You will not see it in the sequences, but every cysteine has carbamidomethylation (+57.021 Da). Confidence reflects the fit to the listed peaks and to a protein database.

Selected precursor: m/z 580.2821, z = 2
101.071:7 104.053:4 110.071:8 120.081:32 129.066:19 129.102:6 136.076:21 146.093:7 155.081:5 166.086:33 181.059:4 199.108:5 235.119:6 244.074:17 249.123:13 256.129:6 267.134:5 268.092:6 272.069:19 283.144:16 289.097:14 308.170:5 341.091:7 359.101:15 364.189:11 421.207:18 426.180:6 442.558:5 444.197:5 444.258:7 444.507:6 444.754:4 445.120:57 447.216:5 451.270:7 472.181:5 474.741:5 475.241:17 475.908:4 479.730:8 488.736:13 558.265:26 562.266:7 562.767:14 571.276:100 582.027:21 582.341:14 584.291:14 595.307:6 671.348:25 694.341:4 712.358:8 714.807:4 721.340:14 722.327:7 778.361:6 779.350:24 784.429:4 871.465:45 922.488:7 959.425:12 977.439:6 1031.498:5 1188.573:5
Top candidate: QCSILHGPTF (99%)
PTMs: only the fixed ones | Mass error: +0.4 ppm | Matched intensity: 59%
Identified fragments:
101.071 a1
110.071 imm H
120.081 imm F
155.081 int GP
166.086 y1
199.108 int PT
249.123 y2-H2O
256.129 int GPT
267.134 y2
272.069 b2-NH3
289.097 b2
308.170 int LHG
359.101 b3-NH3
364.189 y3
421.207 y4
447.216 b8++
472.181 b4-NH3
488.736 b9-H2O++
558.265 y5
571.276 precursor-H2O++
584.291 b5-H2O
671.348 y6
721.340 b6-H2O
722.327 b6-NH3
778.361 b7-H2O
779.350 b7-NH3
784.429 y7
871.465 y8
977.439 b9-NH3
1031.498 y9

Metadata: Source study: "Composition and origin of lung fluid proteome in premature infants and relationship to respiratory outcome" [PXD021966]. Source species: Homo sapiens. Recorded for this sample: material: tracheal aspirate; clinical group: intubated premature infant with lung injury. Protein digestion was performed with trypsin. The instrument was Q Exactive, and the fragmentation method was HCD.